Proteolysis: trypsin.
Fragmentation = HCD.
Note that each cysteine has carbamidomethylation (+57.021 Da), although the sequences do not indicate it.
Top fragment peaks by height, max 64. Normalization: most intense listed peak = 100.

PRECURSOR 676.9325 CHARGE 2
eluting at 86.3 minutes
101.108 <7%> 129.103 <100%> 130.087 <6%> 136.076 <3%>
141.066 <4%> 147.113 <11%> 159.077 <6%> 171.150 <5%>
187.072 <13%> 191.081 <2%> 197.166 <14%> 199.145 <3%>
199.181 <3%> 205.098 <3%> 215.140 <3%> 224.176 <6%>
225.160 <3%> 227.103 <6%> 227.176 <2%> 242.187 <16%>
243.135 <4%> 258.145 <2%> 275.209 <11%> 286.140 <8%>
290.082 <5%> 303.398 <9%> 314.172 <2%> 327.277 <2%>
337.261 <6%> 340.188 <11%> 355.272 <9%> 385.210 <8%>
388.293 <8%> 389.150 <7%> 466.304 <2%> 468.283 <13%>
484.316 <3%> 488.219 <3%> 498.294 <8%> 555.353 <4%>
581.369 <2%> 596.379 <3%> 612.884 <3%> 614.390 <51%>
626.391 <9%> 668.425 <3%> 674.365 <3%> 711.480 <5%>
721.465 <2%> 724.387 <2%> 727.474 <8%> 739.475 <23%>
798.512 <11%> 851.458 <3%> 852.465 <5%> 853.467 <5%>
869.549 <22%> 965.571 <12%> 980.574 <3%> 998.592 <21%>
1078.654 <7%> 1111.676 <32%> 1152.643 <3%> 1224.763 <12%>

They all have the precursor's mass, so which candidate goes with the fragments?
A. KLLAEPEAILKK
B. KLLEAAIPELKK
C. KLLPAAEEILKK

Pick B, KLLEAAIPELKK.

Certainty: almost certain
Identified fragments: 101.11 (a1), 129.10 (y1-H2O), 130.09 (y1-NH3), 147.11 (y1), 199.18 (int LL-CO), 215.14 (int LE-CO), 224.18 (b2-H2O), 225.16 (b2-NH3), 227.10 (int PE), 227.18 (int LL), 242.19 (b2), 243.14 (int LE), 275.21 (y2), 314.17 (int LEA), 327.28 (a3), 337.26 (b3-H2O), 340.19 (int IPE), 355.27 (b3), 385.21 (int LEAA), 388.29 (y3), 466.30 (b4-H2O), 468.28 (int PELK), 484.32 (b4), 555.35 (b5), 596.38 (y5-H2O), 612.88 (y11^2), 614.39 (y5), 626.39 (b6), 668.43 (precursor-NH3^2), 711.48 (a7), 721.47 (b7-H2O), 727.47 (y6), 739.48 (b7), 798.51 (y7), 869.55 (y8), 965.57 (b9), 980.57 (y9-H2O), 998.59 (y9), 1078.65 (b10), 1111.68 (y10), 1224.76 (y11)